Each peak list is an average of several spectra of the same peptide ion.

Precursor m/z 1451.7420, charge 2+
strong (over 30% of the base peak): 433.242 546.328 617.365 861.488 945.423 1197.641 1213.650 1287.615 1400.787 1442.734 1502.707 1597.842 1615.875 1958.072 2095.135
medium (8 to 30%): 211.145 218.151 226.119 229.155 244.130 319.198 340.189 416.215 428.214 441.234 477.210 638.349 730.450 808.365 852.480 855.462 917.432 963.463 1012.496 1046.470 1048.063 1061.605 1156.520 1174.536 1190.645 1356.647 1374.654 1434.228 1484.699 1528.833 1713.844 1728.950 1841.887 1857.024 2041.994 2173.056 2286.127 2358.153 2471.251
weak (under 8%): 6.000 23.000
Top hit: FSQNPAYHTQLSQPIETVMLALNTAK, secure
Modifications: none
Molecular formula: C129H204N34O40S
Explained intensity: 76%
Bonds covered: 17 of 25
From protein: Nickel-binding periplasmic protein (nikA, P33590)
Taxon: Escherichia coli
Fragment ions: 211.145 is int(PI), 218.151 is y2, 226.119 is int(QP), 319.198 is y3, 340.189 is int(PIE), 416.215 is y4-NH3, 433.242 is y4, 441.234 is int(PIET), 477.210 is b4, 546.328 is y5, 617.365 is y6, 730.450 is y7, 808.365 is b7, 861.488 is y8, 917.432 is a8, 945.423 is b8, 963.463 is b17-NH3++, 1012.496 is b18-H2O++, 1046.470 is b9, 1048.063 is y19++, 1061.605 is y10, 1156.520 is b10-H2O, 1174.536 is b10, 1190.645 is y11, 1213.650 is y22++, 1287.615 is b11, 1356.647 is b12-H2O, 1374.654 is b12, 1400.787 is y13, 1442.734 is precursor-H2O++, 1484.699 is b13-H2O, 1502.707 is b13, 1528.833 is y14, 1615.875 is y15, 1728.950 is y16, 1841.887 is b16, 1857.024 is y17, 1958.072 is y18, 2041.994 is b18, 2095.135 is y19, 2173.056 is b19, 2286.127 is b20

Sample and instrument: The sample was obtained from Escherichia coli. Ions fragmented via HCD.